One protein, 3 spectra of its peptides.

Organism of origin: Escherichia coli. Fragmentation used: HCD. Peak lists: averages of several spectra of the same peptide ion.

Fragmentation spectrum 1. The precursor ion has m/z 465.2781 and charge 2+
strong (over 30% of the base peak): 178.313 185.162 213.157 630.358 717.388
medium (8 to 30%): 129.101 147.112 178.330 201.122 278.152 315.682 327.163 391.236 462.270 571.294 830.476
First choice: VLSPAALMK [0.99]
Fragment ions:
ion	m/z
a2	185.16
y7	717.39
y6	630.36
b2	213.16
y6++	315.68
int(SPAA)	327.16
y4	462.27
y3	391.24
y8	830.48
y2	278.15
y1-H2O	129.10
int(LS)	201.12
y1	147.11

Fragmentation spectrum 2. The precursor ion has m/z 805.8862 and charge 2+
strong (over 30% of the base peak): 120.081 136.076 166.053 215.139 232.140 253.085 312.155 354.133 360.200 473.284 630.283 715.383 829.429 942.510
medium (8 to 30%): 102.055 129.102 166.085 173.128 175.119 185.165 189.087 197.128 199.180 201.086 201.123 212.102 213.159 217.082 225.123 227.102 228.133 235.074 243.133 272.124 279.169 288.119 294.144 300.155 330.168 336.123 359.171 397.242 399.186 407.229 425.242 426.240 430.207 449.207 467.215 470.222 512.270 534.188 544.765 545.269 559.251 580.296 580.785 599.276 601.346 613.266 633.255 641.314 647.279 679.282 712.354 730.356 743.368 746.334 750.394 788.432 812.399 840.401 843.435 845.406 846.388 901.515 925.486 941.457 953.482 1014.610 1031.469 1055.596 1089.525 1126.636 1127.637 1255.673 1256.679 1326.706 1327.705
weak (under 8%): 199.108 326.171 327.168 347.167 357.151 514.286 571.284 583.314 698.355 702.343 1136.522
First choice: VLDDTMAVADILTSM[+15.9949] [0.99]
Fragment ions:
ion	m/z
y1	166.05
y2	253.09
y3	354.13
y4	467.22
y2-CH4SO	189.09
a2	185.17
b7	746.33
y1-CH4SO	102.06
b10	1031.47
y2-H2O	235.07
b2	213.16
b8	845.41
y3-H2O	336.12
y5	580.30
y4-H2O	449.21

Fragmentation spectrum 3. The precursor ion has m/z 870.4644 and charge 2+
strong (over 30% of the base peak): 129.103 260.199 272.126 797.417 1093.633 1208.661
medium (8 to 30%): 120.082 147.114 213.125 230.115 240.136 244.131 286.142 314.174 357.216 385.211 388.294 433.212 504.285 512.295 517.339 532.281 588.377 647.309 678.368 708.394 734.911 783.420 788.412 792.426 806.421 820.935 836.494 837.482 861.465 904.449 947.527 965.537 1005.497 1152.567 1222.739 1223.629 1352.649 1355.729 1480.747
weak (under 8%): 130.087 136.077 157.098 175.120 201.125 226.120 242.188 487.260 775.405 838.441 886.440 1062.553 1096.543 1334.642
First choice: VGDLFDKETFAEKLK [0.99]
Fragment ions:
ion	m/z
a2	129.10
b3	272.13
y10	1208.66
b14++	797.42
y2	260.20
y9	1093.63
y12++	734.91
a4	357.22
precursor-H2O++	861.47
y11	1355.73
y8	965.54
b12	1352.65
y3	388.29
y7	836.49
y14++	820.94
y1	147.11
b14-H2O++	788.41
y11++	678.37
b6	647.31
b4	385.21
b8	904.45
y13++	792.43
Imm-F	120.08
y5	588.38
int(GDL)	286.14
b13	1480.75
b5	532.28
y4	517.34
b10	1152.57
a5	504.29
y13-H2O++	783.42
a3	244.13
int(GDLF)	433.21
y8-H2O	947.53
b9	1005.50
y2-H2O	242.19
b7	775.41
b8-H2O	886.44
y1-NH3	130.09
b12-H2O	1334.64
b2	157.10

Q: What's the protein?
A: Adenylosuccinate synthetase (purA, P0A7D4).

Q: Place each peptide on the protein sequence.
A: VLSPAALMK (74-82), VGDLFDKETFAEKLK (149-163), VLDDTMAVADILTSM (187-201).

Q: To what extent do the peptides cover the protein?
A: Coverage 9% (39/432 residues).